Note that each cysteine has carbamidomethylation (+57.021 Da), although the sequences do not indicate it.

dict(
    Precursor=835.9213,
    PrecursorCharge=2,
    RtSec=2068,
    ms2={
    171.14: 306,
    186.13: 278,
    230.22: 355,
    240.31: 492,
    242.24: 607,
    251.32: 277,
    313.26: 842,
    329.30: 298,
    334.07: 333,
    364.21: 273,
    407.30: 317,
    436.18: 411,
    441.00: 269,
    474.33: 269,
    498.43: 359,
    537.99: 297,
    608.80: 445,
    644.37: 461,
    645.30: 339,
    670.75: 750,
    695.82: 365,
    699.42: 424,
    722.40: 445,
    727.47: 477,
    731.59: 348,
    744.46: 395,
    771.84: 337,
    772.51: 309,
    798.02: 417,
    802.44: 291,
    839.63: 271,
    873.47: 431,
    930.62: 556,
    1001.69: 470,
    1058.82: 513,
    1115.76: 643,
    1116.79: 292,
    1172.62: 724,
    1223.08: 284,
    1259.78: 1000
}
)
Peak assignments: 242.24 -> b3, 313.26 -> b4, 644.37 -> y6, 670.75 -> b9, 731.59 -> y7, 802.44 -> y8, 873.47 -> y9, 930.62 -> y10, 1001.69 -> y11, 1058.82 -> y12, 1115.76 -> y13, 1116.79 -> y13 iso1, 1172.62 -> y14, 1259.78 -> y15
Peptide call: AAVAVSGGGAGAASPAAEEK
Confidence: 99%
Mods: none; Formula: C69H115N21O27; Precursor mass error: +0.6 ppm; Share of listed intensity explained: 47%; Backbone bonds with an ion: 12 of 19; Protein's organism: Deinococcus radiodurans; Measured neutral mass: 1669.828 Da

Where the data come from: Enzyme: trypsin. These are HCD spectra. Fragment tolerance: 0.5 m/z.